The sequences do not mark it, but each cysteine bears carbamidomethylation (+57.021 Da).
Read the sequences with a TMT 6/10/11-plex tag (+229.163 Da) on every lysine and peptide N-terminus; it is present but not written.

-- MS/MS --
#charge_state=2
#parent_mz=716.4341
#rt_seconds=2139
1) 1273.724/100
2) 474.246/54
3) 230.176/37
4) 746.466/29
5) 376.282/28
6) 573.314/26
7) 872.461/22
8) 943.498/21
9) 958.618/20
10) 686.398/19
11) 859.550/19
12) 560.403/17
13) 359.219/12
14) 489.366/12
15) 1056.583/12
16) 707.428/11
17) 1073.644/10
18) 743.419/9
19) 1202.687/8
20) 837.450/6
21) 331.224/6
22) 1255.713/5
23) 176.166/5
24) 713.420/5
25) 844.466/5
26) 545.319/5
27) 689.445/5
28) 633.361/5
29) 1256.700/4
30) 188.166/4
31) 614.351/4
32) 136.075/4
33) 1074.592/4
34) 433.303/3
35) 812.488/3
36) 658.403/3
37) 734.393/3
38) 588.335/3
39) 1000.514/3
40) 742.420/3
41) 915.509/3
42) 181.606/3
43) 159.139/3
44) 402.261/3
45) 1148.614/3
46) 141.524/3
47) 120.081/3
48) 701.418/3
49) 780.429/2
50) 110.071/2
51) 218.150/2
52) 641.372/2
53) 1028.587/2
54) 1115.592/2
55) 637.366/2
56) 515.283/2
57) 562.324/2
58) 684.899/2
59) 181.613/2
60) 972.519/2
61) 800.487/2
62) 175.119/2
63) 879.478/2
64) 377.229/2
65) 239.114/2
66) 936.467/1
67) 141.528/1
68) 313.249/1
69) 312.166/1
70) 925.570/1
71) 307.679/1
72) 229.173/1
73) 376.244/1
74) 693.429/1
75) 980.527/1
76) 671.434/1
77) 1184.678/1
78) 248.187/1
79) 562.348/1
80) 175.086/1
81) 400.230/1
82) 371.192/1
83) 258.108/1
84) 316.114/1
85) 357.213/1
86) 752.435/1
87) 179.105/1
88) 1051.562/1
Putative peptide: EDVLGEALK
Estimated confidence: confident, 99%
Calculated mass: 1430.8386 Da
Precursor mass error: +10.5 ppm
Matched intensity: 55%
Backbone bonds with an ion: 8 of 8
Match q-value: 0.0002
From protein: HTH-type transcriptional regulator YjdC (yjdC, P0ACU7)
Position in protein: 4-12
Organism: Escherichia coli
Precursor neutral mass: 1430.854 Da
Residues the ladder does not order: none
Interpreted peaks: GEA internal (258.11), a1 (331.22), b1 (359.22), y1 (376.28), b2 (474.25), y2 (489.37), a3 (545.32), y3 (560.40), b3 (573.31), a4 (658.40), y4-H2O (671.43), b4 (686.40), y4 (689.45), prec-H2O²⁺ (707.43), b5 (743.42), y5 (746.47), a6 (844.47), y6 (859.55), b6 (872.46), a7 (915.51), b7 (943.50), y7 (958.62), a8 (1028.59), b8 (1056.58), y8 (1073.64)

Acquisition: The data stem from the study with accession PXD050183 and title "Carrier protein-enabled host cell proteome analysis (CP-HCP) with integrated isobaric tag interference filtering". Taxonomy: Escherichia coli. Sample details: strain: DH5-alpha; material: cell lysate digest; medium: LB broth. Digested with trypsin. Mass spectrometer: Orbitrap Fusion. Fragmentation method: HCD.